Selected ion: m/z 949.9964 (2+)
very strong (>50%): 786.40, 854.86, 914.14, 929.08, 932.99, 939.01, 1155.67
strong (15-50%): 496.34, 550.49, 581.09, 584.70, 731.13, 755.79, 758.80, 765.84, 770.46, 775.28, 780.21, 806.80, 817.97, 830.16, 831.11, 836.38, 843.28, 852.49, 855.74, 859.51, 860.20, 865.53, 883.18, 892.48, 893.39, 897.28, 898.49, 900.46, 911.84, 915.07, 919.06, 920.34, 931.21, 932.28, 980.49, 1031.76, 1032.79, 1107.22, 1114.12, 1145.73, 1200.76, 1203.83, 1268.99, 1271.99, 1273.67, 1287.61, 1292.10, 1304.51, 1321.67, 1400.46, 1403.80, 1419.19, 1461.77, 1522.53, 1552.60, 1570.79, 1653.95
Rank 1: DPILGVTTAYLADTHPSK (fairly confident)
PTMs: none | Molecular formula: C85H135N21O28 | Calculated mass: 1897.9785 Da | Mass error: -0.2 ppm | Matched intensity: 11% | Bonds covered: 4 of 17 | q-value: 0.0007 | Neutral mass: 1897.978 Da | Order not shown by the fragments: D1-L4, V6-T7, T8-L11, A12-K18
Assignments: 755.79: y7 | 1203.83: y11 | 1403.80: y13 +VT | 731.13: y14²⁺ +G | 496.34: b5 | 1031.76: y9 or b10

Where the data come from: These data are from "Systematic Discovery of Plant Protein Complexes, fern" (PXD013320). The biological material was derived from Ceratopteris richardii. Sample conditions: run type: fraction series; material: frond extract; extract: native extract, size exclusion chromatography. Enzyme: trypsin. Which instrument? Orbitrap Fusion. Low-resolution MS/MS; allow 0.5 m/z on fragment masses.